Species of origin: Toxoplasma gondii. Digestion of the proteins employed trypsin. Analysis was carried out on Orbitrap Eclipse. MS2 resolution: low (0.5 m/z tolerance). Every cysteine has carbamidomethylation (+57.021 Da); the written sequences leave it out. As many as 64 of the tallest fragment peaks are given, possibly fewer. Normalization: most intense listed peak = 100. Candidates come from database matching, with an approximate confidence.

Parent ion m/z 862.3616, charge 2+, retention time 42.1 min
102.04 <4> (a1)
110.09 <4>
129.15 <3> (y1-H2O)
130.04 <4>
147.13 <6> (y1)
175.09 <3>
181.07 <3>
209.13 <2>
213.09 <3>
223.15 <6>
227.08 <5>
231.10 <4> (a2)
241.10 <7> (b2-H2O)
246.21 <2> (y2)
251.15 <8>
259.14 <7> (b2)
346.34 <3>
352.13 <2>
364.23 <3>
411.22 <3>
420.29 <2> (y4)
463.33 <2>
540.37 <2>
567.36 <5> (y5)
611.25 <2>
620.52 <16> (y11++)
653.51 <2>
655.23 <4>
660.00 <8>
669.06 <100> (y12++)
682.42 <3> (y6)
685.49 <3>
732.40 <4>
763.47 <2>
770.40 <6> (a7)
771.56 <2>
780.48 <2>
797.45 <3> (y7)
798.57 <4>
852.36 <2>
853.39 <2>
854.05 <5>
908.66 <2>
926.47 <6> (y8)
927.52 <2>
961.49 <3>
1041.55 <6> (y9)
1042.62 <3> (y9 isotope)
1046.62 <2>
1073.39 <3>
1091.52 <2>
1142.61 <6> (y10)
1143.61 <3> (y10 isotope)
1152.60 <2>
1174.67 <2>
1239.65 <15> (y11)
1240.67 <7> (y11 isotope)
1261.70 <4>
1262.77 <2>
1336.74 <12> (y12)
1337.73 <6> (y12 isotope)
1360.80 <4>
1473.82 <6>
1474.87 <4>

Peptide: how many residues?
15 residues.

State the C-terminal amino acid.
K, lysine.

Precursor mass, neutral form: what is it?
Result 1722.709 Da; calc: (m/z − 1.00728) × 2.

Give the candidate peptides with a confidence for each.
{"EEEPPTDEDDFSSVK": 0.99}

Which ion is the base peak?
mz=669.06; ion=y12++; description=the last 12 residues (PPTDEDDFSSVK), charge 2+

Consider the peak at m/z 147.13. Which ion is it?
The annotation at m/z 147.13 is y1, which stands for the last residue (K), charge 1+.

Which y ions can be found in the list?
y1, y2, y4, y5, y6, y7, y8, y9, y10, y11 and y12.